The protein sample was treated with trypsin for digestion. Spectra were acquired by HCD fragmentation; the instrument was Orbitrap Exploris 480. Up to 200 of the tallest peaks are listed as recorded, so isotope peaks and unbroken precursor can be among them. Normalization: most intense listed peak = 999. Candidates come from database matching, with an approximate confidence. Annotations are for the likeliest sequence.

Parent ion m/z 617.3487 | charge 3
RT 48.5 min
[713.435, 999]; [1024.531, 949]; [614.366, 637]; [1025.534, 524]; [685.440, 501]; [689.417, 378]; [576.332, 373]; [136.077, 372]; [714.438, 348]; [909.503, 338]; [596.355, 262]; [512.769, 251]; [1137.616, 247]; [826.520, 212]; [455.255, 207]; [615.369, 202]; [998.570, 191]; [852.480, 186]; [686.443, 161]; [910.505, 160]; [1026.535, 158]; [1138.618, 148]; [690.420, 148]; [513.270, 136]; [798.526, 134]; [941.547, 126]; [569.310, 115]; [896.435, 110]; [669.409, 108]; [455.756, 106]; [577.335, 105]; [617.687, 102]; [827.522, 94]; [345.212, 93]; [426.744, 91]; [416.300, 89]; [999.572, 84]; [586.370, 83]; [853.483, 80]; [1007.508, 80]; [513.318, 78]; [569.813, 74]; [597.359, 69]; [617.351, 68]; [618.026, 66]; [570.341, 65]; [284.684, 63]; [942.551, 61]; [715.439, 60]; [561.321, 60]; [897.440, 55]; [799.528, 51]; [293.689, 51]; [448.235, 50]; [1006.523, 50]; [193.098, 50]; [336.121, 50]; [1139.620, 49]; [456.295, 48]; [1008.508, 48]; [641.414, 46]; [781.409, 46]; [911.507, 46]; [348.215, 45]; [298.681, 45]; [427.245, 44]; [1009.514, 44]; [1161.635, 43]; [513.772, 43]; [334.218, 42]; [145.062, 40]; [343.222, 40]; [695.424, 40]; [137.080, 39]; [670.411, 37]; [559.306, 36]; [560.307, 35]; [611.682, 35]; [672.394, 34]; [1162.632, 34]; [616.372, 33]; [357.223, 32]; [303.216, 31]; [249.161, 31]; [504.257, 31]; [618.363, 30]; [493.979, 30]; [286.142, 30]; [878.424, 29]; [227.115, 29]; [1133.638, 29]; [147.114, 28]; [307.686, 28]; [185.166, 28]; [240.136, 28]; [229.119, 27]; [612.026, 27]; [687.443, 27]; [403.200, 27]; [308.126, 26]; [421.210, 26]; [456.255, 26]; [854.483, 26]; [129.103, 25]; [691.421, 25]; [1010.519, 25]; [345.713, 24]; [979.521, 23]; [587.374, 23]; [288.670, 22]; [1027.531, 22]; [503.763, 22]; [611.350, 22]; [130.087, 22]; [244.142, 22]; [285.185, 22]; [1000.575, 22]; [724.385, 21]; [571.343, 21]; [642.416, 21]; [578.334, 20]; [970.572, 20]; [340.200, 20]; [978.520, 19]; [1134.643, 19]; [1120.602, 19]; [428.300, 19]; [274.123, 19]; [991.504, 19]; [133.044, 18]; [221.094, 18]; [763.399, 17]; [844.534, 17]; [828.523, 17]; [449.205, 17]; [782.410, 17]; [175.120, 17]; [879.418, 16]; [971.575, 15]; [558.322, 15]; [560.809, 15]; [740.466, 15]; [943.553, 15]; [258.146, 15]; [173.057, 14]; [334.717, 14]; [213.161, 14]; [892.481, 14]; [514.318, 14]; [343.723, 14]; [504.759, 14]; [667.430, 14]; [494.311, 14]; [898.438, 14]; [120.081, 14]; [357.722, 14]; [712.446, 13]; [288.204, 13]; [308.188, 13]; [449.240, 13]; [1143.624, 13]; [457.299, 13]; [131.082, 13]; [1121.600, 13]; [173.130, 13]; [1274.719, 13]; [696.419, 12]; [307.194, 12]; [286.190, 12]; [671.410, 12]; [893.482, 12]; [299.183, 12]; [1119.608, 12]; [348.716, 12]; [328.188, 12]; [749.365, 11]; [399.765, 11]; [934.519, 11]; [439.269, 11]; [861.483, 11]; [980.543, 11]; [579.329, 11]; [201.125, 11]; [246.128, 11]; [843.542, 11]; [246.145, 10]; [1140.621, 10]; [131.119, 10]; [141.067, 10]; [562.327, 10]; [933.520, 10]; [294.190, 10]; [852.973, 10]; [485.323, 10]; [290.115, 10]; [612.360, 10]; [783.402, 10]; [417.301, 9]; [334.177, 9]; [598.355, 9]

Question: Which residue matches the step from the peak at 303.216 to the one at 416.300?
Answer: Observed difference: 113.084. Matching residue: leucine or isoleucine (L/I). Residue mass: 113.084.

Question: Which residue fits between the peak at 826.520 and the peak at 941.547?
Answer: The spacing comes out at 115.027. That corresponds to asparagine (N) with deamidation, residue mass 115.027.

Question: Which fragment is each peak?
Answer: 147.11 = y1; 303.22 = y2; 416.30 = y3; 576.33 = y4; 288.67 = y4²⁺; 689.42 = y5; 345.21 = y5²⁺; 852.48 = y6; 426.74 = y6²⁺; 909.50 = y7; 455.26 = y7²⁺; 1024.53 = y8; 512.77 = y8²⁺; 1137.62 = y9; 569.31 = y9²⁺; 244.14 = b2; 357.22 = b3; 456.30 = b4; 513.32 = b5; 614.37 = b6; 307.69 = b6²⁺; 713.44 = b7; 826.52 = b8; 941.55 = b9; 998.57 = b10; 1161.64 = b11; 1274.72 = b12; 129.10 = y1-H2O; 130.09 = y1-NH3; 558.32 = y4-H2O; 559.31 = y4-NH3; 672.39 = y5-NH3; 892.48 = y7-NH3; 1007.51 = y8-NH3; 504.26 = y8-NH3²⁺; 227.12 = b2-NH3; 340.20 = b3-NH3; 439.27 = b4-NH3; 596.36 = b6-H2O; 298.68 = b6-H2O²⁺; 695.42 = b7-H2O; 348.22 = b7-H2O²⁺; 1143.62 = b11-H2O; 428.30 = a4; 485.32 = a5; 586.37 = a6; 685.44 = a7; 798.53 = a8; 970.57 = a10; 1133.64 = a11; 611.35 = precursor-H2O³⁺; 611.68 = precursor-NH3³⁺; 617.35 = precursor³⁺; 145.06 = internal N[Deamidated]G-CO; 173.06 = internal N[Deamidated]G; 173.13 = internal TV-CO; 185.17 = internal LV-CO; 193.10 = internal GY-CO; 201.13 = internal TV; 213.16 = internal LV; 221.09 = internal GY; 229.12 = internal LN[Deamidated]; 240.14 = internal VGT-H2O; 246.13 = internal LC[Carbamidomethyl]-CO; 258.15 = internal VGT; 274.12 = internal LC[Carbamidomethyl]; 286.14 = internal LN[Deamidated]G; 328.19 = internal VLN[Deamidated]; 334.18 = internal GYL; 336.12 = internal N[Deamidated]GY; 449.21 = internal LN[Deamidated]GY; 133.04 = immonium C(cam); 136.08 = immonium Y; 137.08 = immonium Y+i; 299.18 = b6-H2O²⁺+i; 308.19 = b6²⁺+i; 345.71 = y5²⁺+i; 348.72 = b7-H2O²⁺+i; 417.30 = y3+i; 427.25 = y6²⁺+i; 455.76 = y7²⁺+i; 456.26 = y7²⁺+2i; 457.30 = b4+i; 504.76 = y8-NH3²⁺+i; 513.27 = y8²⁺+i; 513.77 = y8²⁺+2i; 514.32 = b5+i; 569.81 = y9²⁺+i; 577.34 = y4+i; 578.33 = y4+2i; 587.37 = a6+i; 597.36 = b6-H2O+i; 615.37 = b6+i; 616.37 = b6+2i; 617.69 = precursor³⁺+i; 618.03 = precursor³⁺+2i; 618.36 = precursor³⁺+3i; 686.44 = a7+i; 687.44 = a7+2i; 690.42 = y5+i; 691.42 = y5+2i; 714.44 = b7+i; 715.44 = b7+2i; 799.53 = a8+i; 827.52 = b8+i; 828.52 = b8+2i; 853.48 = y6+i; 854.48 = y6+2i; 893.48 = y7-NH3+i; 910.51 = y7+i; 911.51 = y7+2i; 942.55 = b9+i; 943.55 = b9+2i; 971.58 = a10+i; 999.57 = b10+i; 1000.58 = b10+2i; 1008.51 = y8-NH3+i; 1009.51 = y8-NH3+2i; 1010.52 = y8-NH3+3i; 1025.53 = y8+i; 1026.54 = y8+2i; 1027.53 = y8+3i; 1134.64 = a11+i; 1138.62 = y9+i; 1139.62 = y9+2i; 1140.62 = y9+3i; 1162.63 = b11+i

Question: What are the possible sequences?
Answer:
1) SRLVGTVLN[Deamidated]GYLC[Carbamidomethyl]LRK, probability 99%

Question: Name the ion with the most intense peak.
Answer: At m/z 713.435: b7, corresponding to the first 7 residues (SRLVGTV), charge 1+.

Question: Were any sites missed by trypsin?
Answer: 2 found, after R2 and R15.